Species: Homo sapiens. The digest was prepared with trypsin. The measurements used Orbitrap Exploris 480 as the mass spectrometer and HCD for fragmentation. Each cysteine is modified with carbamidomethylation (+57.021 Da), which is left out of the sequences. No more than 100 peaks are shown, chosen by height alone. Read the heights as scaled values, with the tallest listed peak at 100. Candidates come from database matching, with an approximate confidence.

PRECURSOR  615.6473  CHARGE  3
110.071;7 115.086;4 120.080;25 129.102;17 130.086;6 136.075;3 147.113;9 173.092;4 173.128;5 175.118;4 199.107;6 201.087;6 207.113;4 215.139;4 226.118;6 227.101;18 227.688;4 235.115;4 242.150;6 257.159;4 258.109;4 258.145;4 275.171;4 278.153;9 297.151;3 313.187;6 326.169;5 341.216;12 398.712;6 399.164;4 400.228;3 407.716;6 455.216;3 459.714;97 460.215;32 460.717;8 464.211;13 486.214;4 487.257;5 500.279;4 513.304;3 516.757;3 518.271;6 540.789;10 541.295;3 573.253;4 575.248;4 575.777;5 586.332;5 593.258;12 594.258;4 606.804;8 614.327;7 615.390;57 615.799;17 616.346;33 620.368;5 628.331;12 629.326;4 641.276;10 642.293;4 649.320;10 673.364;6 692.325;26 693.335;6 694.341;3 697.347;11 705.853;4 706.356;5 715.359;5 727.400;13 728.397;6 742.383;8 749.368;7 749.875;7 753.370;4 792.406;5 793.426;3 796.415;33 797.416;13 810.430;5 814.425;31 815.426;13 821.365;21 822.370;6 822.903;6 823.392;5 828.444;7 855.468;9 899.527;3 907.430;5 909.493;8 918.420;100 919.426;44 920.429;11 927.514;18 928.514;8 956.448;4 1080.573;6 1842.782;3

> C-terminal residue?
K = lysine.

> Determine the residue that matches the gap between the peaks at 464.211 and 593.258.
With a residue mass of 129.043, glutamate (E) matches the gap of 129.047.

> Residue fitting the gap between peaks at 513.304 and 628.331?
Subtraction gives 115.027, which matches the residue mass of aspartate (D) (115.027).

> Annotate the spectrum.
147.113 y1, 278.153 y2, 464.211 y4, 593.258 y5, 692.325 y6, 821.365 y7, 918.420 y8, 459.714 y8^2+, 513.304 b5, 257.159 b5^2+, 628.331 b6, 727.400 b7, 814.425 b8, 407.716 b8^2+, 927.514 b9, 129.102 y1-H2O, 130.086 y1-NH3, 575.248 y5-H2O, 199.107 b4-NH3^2+, 796.415 b8-H2O, 398.712 b8-H2O^2+, 909.493 b9-H2O, 227.101 internal PE, 326.169 internal PEV, 641.276 internal PEVEGE, 460.215 y8^2+ isotope, 460.717 y8^2+ 2nd isotope, 594.258 y5 isotope, 693.335 y6 isotope, 694.341 y6 2nd isotope, 728.397 b7 isotope, 797.416 b8-H2O isotope, 815.426 b8 isotope, 822.370 y7 isotope, 919.426 y8 isotope, 920.429 y8 2nd isotope, 928.514 b9 isotope

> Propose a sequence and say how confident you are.
LKGDVDVSLPEVEGEMK [firm]

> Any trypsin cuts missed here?
1 skipped, after K2.